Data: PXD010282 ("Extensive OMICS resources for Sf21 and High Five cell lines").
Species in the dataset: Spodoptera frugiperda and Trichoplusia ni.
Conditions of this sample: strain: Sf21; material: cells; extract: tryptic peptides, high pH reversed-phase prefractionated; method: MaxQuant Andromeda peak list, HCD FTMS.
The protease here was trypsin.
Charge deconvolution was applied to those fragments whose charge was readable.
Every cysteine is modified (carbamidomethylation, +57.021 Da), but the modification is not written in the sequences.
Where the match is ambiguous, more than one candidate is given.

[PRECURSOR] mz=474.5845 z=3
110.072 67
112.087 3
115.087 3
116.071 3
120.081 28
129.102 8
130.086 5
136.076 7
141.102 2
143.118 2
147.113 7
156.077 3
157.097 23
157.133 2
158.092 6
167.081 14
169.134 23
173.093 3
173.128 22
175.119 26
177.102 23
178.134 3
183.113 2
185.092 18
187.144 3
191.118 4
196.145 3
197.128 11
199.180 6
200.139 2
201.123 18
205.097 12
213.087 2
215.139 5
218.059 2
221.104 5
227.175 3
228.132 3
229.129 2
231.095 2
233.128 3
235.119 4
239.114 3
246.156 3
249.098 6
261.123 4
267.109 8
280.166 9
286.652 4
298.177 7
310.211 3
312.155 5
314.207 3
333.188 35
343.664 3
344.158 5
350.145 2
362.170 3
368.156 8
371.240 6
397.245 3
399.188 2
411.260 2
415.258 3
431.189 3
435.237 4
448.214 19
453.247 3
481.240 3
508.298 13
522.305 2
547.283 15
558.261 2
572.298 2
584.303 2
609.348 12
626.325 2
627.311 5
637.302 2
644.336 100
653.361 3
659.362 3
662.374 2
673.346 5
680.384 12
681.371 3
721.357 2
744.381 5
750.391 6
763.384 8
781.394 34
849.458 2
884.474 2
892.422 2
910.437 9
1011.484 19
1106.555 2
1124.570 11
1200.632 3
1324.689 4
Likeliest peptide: PSLLTEHPVDSAR 99%
Mods: none | Calculated mass: 1420.7310 Da | Precursor mass error: +0.4 ppm | Matched intensity: 70% | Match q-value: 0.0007 | Precursor neutral mass: 1420.732 Da | Residues the ladder does not order: none
Fragment annotation:
110.072	immonium H
112.087	immonium R-NH3
157.097	a2
158.092	y1-NH3
167.081	b2-H2O
169.134	internal PV-CO
173.128	internal SL-CO
175.119	y1
183.113	internal SL-H2O
185.092	b2
187.144	internal LT-CO
197.128	internal PV
199.180	internal LL-CO
201.123	internal SL
213.087	internal TE-H2O
215.139	internal LT
227.175	internal LL
229.129	y2-NH3
231.095	internal TE
235.119	internal HP
239.114	internal EH-CO
246.156	y2
249.098	internal EH-H2O
267.109	internal EH
280.166	b3-H2O
298.177	b3
312.155	internal PVD
314.207	internal SLL
333.188	y3
350.145	internal TEH-H2O
368.156	internal TEH
399.188	internal PVDS
411.260	b4
415.258	internal SLLT
431.189	y4-NH3
448.214	y4
481.240	internal LTEH
547.283	y5
626.325	y6-H2O
627.311	y6-NH3
644.336	y6
763.384	y7-H2O
781.394	y7
892.422	y8-H2O
910.437	y8
1011.484	y9
1106.555	y10-H2O
1124.570	y10
1324.689	y12